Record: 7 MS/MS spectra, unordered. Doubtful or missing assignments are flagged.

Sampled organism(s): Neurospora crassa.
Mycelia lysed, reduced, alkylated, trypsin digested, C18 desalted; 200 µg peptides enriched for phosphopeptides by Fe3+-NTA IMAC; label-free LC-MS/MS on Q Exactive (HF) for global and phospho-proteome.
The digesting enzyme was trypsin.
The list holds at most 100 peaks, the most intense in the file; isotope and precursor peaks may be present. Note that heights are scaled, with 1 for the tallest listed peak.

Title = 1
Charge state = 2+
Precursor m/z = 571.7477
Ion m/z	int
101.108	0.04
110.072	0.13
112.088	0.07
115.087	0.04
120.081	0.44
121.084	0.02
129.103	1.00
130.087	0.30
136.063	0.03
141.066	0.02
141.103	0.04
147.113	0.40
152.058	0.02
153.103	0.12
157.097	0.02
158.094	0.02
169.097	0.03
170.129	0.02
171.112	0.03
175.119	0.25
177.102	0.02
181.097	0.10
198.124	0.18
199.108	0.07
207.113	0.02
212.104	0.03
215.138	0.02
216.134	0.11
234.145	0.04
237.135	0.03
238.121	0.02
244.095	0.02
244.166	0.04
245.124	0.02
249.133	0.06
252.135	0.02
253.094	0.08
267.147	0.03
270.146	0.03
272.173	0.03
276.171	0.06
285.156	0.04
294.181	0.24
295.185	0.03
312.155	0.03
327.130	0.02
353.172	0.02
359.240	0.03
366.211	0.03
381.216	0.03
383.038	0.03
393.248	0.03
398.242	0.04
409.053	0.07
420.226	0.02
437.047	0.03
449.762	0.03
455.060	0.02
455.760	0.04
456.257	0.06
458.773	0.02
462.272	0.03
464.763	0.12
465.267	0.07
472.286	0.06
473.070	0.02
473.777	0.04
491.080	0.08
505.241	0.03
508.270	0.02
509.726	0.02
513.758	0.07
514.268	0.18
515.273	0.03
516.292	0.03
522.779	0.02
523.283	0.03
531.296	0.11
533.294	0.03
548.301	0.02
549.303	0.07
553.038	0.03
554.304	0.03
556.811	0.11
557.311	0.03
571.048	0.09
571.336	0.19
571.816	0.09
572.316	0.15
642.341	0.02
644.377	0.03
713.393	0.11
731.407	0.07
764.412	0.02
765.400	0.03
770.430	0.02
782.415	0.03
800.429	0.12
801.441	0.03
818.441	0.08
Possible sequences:
1. KSS(ph)ISS(ph)VFK [more likely than not]
2. KSS(ph)IS(ph)SVFK [less likely]
From protein: Uncharacterized protein (NCU01283, V5IMD1)
Annotated peaks for the leading candidate: 101.108 a1+, 120.081 Imm-F, 121.084 Imm-F M+1, 129.103 y1-H2O+, 130.087 y1-NH3+, 147.113 y1+, 198.124 b2-H2O+, 199.108 b2-NH3+, 216.134 b2+, 276.171 y2-H2O+, 285.156 b3-H3PO4+, 294.181 y2+, 295.185 y2+ M+1, 393.248 y3+, 398.242 b4-H3PO4+, 462.272 y4-H3PO4+, 549.303 y5-H3PO4+

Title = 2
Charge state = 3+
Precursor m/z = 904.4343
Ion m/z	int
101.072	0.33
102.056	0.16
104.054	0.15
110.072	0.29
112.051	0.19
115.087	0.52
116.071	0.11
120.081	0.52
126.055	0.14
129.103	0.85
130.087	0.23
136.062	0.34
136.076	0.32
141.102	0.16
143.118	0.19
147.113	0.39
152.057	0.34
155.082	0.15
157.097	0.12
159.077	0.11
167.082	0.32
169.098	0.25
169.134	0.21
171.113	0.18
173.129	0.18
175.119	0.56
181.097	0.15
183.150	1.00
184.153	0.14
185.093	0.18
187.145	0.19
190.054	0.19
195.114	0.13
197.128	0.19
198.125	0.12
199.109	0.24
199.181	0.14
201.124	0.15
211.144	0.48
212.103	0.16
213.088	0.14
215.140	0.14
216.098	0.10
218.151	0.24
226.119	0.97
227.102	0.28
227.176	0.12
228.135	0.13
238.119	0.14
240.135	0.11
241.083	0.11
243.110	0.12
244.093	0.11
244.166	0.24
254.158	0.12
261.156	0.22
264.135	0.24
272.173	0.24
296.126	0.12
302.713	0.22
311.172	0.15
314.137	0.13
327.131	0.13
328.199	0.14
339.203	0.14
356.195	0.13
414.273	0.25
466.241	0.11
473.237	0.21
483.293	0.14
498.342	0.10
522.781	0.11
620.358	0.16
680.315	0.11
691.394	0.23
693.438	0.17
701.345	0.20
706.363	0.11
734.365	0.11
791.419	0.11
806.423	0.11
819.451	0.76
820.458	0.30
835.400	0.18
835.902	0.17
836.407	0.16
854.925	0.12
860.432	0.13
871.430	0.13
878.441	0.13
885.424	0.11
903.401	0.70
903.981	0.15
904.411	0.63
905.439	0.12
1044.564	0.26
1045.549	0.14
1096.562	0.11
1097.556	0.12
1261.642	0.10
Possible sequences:
1. ILQHQAQPQPLPESADS(ph)PLS(ph)PVAK [more likely than not]
2. ILQHQAQPQPLPES(ph)ADSPLS(ph)PVAK [less likely]
From protein: Myosin chain-like-1 protein (mcl-1, Q1K6U1)
Annotated peaks for the leading candidate: 101.072 Imm-Q, 102.056 Imm-E, 110.072 Imm-H, 129.103 y1-H2O+, 130.087 y1-NH3+, 147.113 y1+, 199.181 a2+, 201.124 y2-NH3+, 218.151 y2+, 227.176 b2+, 414.273 y4+, 483.293 y5-H3PO4+, 522.781 b9++, 620.358 b5+, 680.315 y13-H3PO4++, 691.394 b6+, 693.438 y7-H3PO4+, 791.419 y7+, 819.451 b7+, 820.458 b7+ M+1, 860.432 y8-H3PO4+, 1044.564 b9+

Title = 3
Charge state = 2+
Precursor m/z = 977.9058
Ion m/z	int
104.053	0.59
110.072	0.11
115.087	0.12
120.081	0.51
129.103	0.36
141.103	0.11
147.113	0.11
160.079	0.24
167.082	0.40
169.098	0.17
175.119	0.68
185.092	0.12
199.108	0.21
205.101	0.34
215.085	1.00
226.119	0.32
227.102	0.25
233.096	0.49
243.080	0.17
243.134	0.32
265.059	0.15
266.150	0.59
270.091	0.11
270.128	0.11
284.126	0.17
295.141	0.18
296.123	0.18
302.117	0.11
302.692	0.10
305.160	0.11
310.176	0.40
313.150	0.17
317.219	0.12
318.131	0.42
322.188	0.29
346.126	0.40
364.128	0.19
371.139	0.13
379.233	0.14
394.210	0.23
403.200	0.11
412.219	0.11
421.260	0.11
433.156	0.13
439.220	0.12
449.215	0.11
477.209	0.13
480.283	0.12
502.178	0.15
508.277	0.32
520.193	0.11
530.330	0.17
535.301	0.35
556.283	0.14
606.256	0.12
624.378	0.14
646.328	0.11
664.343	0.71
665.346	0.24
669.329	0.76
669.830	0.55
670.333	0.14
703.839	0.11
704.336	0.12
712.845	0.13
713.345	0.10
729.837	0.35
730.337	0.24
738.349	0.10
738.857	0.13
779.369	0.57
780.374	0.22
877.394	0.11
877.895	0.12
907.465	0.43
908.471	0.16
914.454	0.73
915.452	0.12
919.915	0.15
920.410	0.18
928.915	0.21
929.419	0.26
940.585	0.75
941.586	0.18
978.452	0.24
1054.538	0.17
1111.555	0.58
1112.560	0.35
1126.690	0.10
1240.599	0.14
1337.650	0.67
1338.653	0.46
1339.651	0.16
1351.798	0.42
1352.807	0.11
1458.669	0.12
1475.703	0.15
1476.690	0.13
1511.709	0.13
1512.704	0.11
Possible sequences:
1. MTMSS(ph)PEGFKDENVFR [about even]
2. MTMS(ph)SPEGFKDENVFR [less likely]
3. MT(ph)MSSPEGFKDENVFR [less likely]
From protein: glucokinase (NCU00575, Q7SF75)
Annotated peaks for the leading candidate: 104.053 Imm-M, 120.081 Imm-F, 175.119 y1+, 199.108 int(PE-CO), 205.101 a2+, 215.085 b2-H2O+, 227.102 int(PE), 233.096 b2+, 265.059 int(S(ph)P), 284.126 int(PEG), 305.160 y2-NH3+, 322.188 y2+, 346.126 b3-H2O+, 421.260 y3+, 433.156 b4-H2O+, 520.193 b5-H3PO4+, 535.301 y4+, 556.283 y9++, 646.328 y5-H2O+, 664.343 y5+, 665.346 y5+ M+1, 669.329 y11++, 669.830 y11++ M+1, 670.333 y11++ M+2, 703.839 y12-H3PO4++, 704.336 y12-H3PO4++ M+1, 779.369 y6+, 780.374 y6+ M+1, 907.465 y7+, 908.471 y7+ M+1, 928.915 precursor-H3PO4++, 929.419 precursor-H3PO4++ M+1, 1054.538 y8+, 1111.555 y9+, 1112.560 y9+ M+1, 1240.599 y10+, 1337.650 y11+, 1338.653 y11+ M+1, 1339.651 y11+ M+2

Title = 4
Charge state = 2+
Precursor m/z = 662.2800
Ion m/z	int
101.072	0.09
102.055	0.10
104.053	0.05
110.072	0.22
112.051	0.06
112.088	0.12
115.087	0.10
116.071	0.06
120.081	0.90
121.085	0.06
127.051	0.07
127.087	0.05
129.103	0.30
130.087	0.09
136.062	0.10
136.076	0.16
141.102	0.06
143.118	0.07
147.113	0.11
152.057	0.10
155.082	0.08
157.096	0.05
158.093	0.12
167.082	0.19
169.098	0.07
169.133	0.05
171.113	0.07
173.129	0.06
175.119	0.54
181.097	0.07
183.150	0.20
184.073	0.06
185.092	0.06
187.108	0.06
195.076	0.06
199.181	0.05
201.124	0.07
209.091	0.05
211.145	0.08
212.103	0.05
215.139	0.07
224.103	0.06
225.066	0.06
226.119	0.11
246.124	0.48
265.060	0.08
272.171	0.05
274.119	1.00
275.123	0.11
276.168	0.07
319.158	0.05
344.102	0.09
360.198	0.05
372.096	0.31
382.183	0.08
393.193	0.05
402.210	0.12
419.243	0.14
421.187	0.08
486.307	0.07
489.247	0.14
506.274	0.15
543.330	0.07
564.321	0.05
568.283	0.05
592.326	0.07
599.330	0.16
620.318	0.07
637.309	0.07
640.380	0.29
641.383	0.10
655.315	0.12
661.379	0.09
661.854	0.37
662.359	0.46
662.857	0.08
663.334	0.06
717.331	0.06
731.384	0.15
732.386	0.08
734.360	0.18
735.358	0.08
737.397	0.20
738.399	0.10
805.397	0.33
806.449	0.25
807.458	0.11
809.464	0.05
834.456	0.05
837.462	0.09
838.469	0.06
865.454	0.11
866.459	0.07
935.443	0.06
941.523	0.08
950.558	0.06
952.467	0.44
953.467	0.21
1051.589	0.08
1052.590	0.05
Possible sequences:
1. S(ph)GFFANNSPFR [almost certain]
Monoisotopic mass: 1322.5445 Da
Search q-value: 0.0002
From protein: SH3 domain-containing protein (NCU10905, A7UWG5)
Annotated peaks: 112.088 Imm-R-NH3, 120.081 Imm-F, 121.085 Imm-F M+1, 127.051 b2-H3PO4+, 158.093 y1-NH3+, 175.119 y1+, 274.119 b3-H3PO4+, 275.123 b3-H3PO4+ M+1, 344.102 a3+, 372.096 b3+, 419.243 y3+, 421.187 b4-H3PO4+, 489.247 y4-NH3+, 506.274 y4+, 620.318 y5+, 717.331 y6-NH3+, 734.360 y6+, 735.358 y6+ M+1, 805.397 y7+, 935.443 y8-NH3+, 952.467 y8+, 953.467 y8+ M+1

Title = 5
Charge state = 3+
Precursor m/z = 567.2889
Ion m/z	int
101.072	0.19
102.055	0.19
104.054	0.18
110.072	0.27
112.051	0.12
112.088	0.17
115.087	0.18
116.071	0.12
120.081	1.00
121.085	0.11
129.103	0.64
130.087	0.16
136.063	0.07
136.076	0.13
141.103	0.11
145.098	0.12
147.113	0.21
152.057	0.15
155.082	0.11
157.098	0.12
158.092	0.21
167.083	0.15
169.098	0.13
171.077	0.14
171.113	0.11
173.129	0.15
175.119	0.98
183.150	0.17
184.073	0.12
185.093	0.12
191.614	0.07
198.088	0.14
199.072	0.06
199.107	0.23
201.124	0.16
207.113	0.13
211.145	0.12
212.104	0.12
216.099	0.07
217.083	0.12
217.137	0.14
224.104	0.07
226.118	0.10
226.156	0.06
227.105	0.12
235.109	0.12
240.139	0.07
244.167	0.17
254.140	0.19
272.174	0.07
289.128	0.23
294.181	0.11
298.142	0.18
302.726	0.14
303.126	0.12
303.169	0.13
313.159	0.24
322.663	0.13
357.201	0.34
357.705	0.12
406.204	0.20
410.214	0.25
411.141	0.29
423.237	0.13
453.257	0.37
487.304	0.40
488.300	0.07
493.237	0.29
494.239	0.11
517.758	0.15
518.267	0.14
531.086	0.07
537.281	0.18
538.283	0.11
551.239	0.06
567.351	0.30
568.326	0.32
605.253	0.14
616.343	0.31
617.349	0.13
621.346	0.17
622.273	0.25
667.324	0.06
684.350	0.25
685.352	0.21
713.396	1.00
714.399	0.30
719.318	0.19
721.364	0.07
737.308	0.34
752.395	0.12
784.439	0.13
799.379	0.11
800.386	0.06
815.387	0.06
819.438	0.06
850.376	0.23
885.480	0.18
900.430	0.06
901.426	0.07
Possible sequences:
1. SRS(ph)PPPLTAPEALQR [highly likely]
2. S(ph)RSPPPLTAPEALQR [less likely]
Monoisotopic mass: 1698.8454 Da
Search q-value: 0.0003
From protein: Nuclear elongation and deformation protein 1 (NCU03137, Q7SDV3)
Annotated peaks for the leading candidate: 101.072 Imm-Q, 102.055 Imm-E, 112.088 Imm-R-NH3, 158.092 y1-NH3+, 175.119 y1+, 254.140 b5-H3PO4++, 298.142 int(APE), 303.126 b5++, 313.159 b3-H3PO4+, 357.201 y6++, 357.705 y6++ M+1, 410.214 b4-H3PO4+, 411.141 b3+, 487.304 y4+, 538.283 y14+++, 605.253 b5+, 616.343 y5+, 617.349 y5+ M+1, 713.396 y6+, 714.399 y6+ M+1, 784.439 y7+, 815.387 b7+, 885.480 y8+

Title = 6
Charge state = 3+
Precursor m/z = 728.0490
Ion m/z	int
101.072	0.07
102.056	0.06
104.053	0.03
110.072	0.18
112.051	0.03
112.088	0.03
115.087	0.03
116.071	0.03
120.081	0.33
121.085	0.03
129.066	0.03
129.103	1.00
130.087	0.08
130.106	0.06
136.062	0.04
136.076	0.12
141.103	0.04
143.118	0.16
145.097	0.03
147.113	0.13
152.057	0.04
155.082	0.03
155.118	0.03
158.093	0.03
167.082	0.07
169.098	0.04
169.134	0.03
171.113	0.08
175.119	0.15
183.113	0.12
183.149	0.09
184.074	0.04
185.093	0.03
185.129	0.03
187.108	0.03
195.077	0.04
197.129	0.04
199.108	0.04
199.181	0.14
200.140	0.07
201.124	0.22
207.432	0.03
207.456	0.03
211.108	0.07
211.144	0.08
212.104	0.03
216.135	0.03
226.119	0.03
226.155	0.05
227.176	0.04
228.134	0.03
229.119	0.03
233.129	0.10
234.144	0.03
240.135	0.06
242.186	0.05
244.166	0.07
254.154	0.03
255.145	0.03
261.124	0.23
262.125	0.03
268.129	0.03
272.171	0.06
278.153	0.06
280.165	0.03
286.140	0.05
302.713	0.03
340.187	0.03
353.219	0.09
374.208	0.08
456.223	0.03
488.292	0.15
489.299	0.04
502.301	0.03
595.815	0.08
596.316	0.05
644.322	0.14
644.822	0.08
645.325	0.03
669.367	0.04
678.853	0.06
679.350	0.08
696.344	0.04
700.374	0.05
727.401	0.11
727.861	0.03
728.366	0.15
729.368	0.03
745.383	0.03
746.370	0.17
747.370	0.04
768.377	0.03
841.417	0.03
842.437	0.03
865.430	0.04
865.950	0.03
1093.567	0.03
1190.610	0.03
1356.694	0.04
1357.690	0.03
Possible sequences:
1. LLKPYLPS(ph)PPLHPSEQASK [highly likely]
Monoisotopic mass: 2181.1235 Da
From protein: ditrans,polycis-polyprenyl diphosphate synthase [(2E,6E)-farnesyldiphosphate specific] (NCU09312, Q1K901)
Annotated peaks: 101.072 Imm-Q, 102.056 Imm-E, 110.072 Imm-H, 129.103 y1-H2O+, 130.087 y1-NH3+, 130.106 y1-H2O+ M+1, 136.076 Imm-Y, 147.113 y1+, 169.134 b3-H2O++, 199.181 a2+, 216.135 y2-H2O+, 227.176 b2+, 234.144 y2+, 595.815 y11++, 596.316 y11++ M+1, 678.853 y13-H3PO4++, 679.350 y13-H3PO4++ M+1, 746.370 y7+, 747.370 y7+ M+1, 1093.567 y10+, 1190.610 y11+, 1356.694 y13-H3PO4+, 1357.690 y13-H3PO4+ M+1

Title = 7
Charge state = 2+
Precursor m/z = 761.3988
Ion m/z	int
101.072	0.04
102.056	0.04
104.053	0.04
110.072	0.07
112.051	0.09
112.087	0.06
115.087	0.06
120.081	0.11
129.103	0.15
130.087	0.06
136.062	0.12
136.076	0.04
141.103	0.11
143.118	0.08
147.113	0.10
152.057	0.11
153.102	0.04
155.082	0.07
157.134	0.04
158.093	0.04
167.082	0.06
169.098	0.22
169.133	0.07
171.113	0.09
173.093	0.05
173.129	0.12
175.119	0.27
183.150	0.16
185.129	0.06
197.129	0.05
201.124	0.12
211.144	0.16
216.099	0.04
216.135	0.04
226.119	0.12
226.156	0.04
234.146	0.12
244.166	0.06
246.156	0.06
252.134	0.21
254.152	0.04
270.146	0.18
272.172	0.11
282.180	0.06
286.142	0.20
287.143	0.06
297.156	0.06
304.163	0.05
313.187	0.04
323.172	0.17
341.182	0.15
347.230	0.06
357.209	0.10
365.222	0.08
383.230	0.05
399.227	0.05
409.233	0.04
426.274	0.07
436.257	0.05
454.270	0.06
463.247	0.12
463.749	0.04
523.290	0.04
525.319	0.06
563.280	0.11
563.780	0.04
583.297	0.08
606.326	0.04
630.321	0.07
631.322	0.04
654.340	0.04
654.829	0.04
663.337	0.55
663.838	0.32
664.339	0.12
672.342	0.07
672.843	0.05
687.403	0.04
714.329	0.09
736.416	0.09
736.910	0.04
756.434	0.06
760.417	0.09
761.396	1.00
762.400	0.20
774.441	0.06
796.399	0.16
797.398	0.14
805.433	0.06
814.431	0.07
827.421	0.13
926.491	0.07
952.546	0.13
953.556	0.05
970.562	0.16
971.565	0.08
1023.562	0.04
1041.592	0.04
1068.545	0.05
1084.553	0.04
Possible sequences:
1. LPATAPVSS(ph)ASILSK [about even]
2. LPATAPVSSAS(ph)ILSK [less likely]
3. LPATAPVS(ph)SASILSK [less likely]
From protein: Mitochondrial-processing peptidase subunit beta (pep, P11913)
Annotated peaks for the leading candidate: 129.103 y1-H2O+, 130.087 y1-NH3+, 147.113 y1+, 183.150 a2+, 211.144 b2+, 216.135 y2-H2O+, 234.146 y2+, 282.180 b3+, 347.230 y3+, 365.222 b4-H2O+, 383.230 b4+, 426.274 a5+, 436.257 b5-H2O+, 454.270 b5+, 687.403 y7-H3PO4+, 774.441 y8-H3PO4+, 970.562 y10-H3PO4+, 971.565 y10-H3PO4+ M+1, 1041.592 y11-H3PO4+, 1068.545 y10+